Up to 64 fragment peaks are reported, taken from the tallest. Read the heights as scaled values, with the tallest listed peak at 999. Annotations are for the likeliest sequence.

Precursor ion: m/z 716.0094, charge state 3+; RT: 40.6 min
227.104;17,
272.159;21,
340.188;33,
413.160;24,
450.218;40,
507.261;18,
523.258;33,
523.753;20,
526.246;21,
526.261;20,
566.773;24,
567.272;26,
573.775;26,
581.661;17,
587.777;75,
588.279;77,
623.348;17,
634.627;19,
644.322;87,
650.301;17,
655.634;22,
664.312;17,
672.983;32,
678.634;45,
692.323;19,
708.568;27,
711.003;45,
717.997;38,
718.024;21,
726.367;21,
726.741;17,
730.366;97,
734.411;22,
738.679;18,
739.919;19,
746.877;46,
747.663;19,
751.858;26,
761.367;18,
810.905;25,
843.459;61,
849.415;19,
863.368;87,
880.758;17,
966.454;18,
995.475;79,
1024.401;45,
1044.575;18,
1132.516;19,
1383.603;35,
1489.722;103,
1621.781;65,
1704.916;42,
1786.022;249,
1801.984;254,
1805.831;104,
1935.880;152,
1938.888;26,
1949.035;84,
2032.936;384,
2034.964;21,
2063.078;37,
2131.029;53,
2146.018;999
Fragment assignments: 507.26 y(5), 644.32 y(6) +H, 995.48 y(9) +FGF, 1132.52 y(10) +H, 566.77 y(10)²⁺, 1489.72 y(13) +PLF, 810.91 y(14)²⁺ +M, 1935.88 y(17) +EGE, 2032.94 y(18) +P, 340.19 b(3) +LPE, 526.25 b(5) +GE, 751.86 b(13)²⁺, 849.42 b(8)-H2O, 567.27 b(10)-H2O²⁺, 1621.78 b(14)-H2O, 2146.02 parent
Proposed peptides: {"LPEGEMPLFHFGFHTSGSR": "almost certain"}
Theoretical neutral mass: 2145.0102 Da; Explained intensity: 50%; Backbone bonds with an ion: 9 of 18; Protein match: RiboL-PSP-HEPN domain-containing protein (CCNA_01785, A0A0H3C941); Protein positions: 179-197

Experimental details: Origin (species): Caulobacter vibrioides NA1000. Conditions of this sample: strain: NA1000; material: whole cells. Peptides were produced with trypsin as the protease. The instrument in this experiment was timsTOF Pro.